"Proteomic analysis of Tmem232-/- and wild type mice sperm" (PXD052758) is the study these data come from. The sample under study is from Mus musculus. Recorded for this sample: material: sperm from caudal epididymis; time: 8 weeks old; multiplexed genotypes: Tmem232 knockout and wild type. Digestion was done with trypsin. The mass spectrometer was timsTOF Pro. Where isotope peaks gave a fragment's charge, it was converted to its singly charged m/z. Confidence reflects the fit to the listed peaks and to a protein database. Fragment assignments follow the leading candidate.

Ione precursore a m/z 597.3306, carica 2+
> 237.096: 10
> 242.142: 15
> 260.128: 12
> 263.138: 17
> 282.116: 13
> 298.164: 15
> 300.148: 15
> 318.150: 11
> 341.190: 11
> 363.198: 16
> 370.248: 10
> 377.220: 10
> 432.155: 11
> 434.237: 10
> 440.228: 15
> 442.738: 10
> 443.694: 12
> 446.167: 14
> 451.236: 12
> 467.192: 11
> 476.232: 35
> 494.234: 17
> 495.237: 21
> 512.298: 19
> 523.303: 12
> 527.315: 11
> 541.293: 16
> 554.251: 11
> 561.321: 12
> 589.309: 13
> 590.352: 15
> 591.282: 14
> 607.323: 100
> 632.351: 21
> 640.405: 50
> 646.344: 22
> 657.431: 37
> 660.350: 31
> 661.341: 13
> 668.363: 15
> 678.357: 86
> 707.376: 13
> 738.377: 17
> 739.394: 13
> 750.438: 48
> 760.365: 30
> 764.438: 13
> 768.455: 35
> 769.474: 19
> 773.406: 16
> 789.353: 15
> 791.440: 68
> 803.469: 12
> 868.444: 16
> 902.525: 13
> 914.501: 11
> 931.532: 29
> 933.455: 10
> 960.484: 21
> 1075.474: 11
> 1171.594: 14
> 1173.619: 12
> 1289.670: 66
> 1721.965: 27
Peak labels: 263.138 [y2 +PF], 554.251 [y4 +QY], 527.315 [b5], 640.405 [b6 +L], 768.455 [b7 +Q], 931.532 [b8 +Y], 750.438 [b7-H2O], 914.501 [b8-NH3]
Sequences that fit:
- KVLEGLQYPF - 55%
Measured neutral mass: 1192.647 Da